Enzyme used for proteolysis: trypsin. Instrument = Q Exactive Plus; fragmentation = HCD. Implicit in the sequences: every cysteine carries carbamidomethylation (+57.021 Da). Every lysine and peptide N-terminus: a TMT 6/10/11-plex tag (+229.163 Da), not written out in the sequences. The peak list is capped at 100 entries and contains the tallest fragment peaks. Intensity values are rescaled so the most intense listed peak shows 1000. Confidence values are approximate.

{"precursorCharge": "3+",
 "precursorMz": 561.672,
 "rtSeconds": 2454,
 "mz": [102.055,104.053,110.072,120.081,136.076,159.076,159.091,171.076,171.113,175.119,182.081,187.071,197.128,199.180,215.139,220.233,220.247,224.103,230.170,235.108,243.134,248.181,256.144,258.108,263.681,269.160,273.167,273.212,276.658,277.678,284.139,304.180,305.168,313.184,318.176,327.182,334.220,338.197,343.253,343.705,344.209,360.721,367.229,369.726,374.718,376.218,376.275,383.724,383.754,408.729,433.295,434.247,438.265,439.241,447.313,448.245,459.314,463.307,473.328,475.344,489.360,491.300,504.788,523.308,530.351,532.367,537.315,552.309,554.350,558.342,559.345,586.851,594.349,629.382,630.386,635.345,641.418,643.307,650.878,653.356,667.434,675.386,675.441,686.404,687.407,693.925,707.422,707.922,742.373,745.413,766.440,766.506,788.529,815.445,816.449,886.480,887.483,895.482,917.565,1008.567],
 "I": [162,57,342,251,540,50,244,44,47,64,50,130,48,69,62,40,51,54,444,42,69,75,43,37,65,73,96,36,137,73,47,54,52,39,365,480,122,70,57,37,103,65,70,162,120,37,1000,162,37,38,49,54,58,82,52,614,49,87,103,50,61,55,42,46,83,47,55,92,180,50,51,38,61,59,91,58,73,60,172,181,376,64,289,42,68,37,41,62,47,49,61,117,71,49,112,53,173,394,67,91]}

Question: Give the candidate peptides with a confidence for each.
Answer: HANTLEIIWK (99%)

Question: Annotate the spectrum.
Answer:
  376.275 y1
  448.245 b6^2
  327.182 b4^2
  230.170 cleaved tag
  895.482 b6
  318.176 b4-18^2
  110.072 immonium H
  675.441 y3
  159.091 immonium W
  653.356 b4
  383.724 b5^2
  102.055 immonium E
  276.658 b3^2
  374.718 b5-18^2
  273.167 y2-17^2
  552.309 b3
  1008.567 b7
  439.241 b6-18^2
  788.529 y4
  367.229 b1
  243.134 internal LE
  917.565 y5
  215.139 internal TL
  766.440 b5
  438.265 b2
  635.345 b4-18
  197.128 internal TL-18
  504.788 b7^2

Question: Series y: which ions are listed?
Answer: y1, y3, y4 and y5.

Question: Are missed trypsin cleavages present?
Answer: No missed cleavages.